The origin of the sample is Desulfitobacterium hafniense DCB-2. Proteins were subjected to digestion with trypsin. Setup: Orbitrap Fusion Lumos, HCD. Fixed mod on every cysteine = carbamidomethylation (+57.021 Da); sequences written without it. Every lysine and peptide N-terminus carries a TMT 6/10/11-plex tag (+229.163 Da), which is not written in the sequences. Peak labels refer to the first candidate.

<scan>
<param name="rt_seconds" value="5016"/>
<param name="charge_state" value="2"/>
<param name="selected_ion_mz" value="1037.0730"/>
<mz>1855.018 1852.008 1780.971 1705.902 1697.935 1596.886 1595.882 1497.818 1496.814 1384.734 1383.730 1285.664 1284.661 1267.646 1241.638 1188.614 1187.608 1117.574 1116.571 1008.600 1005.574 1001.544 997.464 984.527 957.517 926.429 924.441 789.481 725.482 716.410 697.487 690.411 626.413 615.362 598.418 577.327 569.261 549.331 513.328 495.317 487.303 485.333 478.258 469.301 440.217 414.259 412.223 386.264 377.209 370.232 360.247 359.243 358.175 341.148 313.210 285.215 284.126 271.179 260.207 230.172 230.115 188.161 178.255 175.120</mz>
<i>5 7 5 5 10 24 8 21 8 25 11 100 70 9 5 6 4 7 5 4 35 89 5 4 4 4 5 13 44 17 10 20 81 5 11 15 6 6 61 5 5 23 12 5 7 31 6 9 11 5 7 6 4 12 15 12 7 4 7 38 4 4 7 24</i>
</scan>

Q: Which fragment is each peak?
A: 175.120 = y1; 230.172 = intact tag; 271.179 = y2-NH3; 284.126 = int PAD; 341.148 = int PADG; 358.175 = int TQQ; 359.243 = y3; 377.209 = b1; 414.259 = b2-CH4SO; 440.217 = int PADGV; 478.258 = b2; 487.303 = y4; 513.328 = b3-CH4SO; 549.331 = a3; 569.261 = int PADGVE; 577.327 = b3; 615.362 = y5; 626.413 = b4-CH4SO; 690.411 = b4; 716.410 = y6; 725.482 = b5-CH4SO; 789.481 = b5; 984.527 = y9-NH3; 1001.544 = y9; 1008.600 = b8-CH4SO; 1116.571 = y10; 1187.608 = y11; 1188.614 = y11 M+1; 1267.646 = y12-NH3; 1284.661 = y12; 1285.664 = y12 M+1; 1383.730 = y13; 1496.814 = y14; 1595.882 = y15

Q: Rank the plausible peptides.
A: M[+15.9949]TVLVPADGVETQQAIR - 0.99